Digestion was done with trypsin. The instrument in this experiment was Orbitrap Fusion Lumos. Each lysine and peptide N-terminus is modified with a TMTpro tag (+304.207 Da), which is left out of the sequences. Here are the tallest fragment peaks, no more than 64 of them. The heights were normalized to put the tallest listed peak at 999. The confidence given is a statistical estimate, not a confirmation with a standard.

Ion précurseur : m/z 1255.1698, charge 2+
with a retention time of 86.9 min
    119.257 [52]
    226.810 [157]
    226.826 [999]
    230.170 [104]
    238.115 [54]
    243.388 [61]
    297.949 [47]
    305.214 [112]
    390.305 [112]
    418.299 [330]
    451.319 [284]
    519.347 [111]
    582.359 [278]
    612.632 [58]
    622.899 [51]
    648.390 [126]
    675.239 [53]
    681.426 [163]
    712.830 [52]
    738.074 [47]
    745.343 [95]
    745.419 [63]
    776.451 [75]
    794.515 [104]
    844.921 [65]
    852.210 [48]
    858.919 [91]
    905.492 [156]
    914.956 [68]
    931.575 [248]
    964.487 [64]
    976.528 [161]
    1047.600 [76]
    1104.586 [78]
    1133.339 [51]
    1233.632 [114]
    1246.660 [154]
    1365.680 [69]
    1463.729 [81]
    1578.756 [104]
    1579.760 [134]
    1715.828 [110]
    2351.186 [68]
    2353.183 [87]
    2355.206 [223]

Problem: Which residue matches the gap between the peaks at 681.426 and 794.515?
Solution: A gap of 113.089 fits leucine or isoleucine (L/I), residue mass 113.084.

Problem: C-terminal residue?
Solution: Lysine (K)

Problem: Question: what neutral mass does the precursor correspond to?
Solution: From (m/z − 1.00728) × 2 we get 2508.325 Da.

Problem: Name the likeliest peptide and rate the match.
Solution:
#1 ITEQEAQEMVDHLVMK: almost certain

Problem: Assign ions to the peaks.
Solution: 451.319 is y1; 582.359 is y2; 681.426 is y3; 794.515 is y4; 931.575 is y5; 418.299 is b1; 519.347 is b2; 648.390 is b3; 776.451 is b4; 905.492 is b5; 976.528 is b6; 1104.586 is b7; 1233.632 is b8; 1463.729 is b10; 1578.756 is b11; 1715.828 is b12; 914.956 is b13++; 964.487 is b14++; 390.305 is a1; 1246.660 is parent-NH3++; 305.214 is tag ion; 1579.760 is b11 M+1

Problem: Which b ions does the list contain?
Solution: b1, b2, b3, b4, b5, b6, b7, b8, b10, b11, b12, b13 and b14.

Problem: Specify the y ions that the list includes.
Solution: y1, y2, y3, y4 and y5.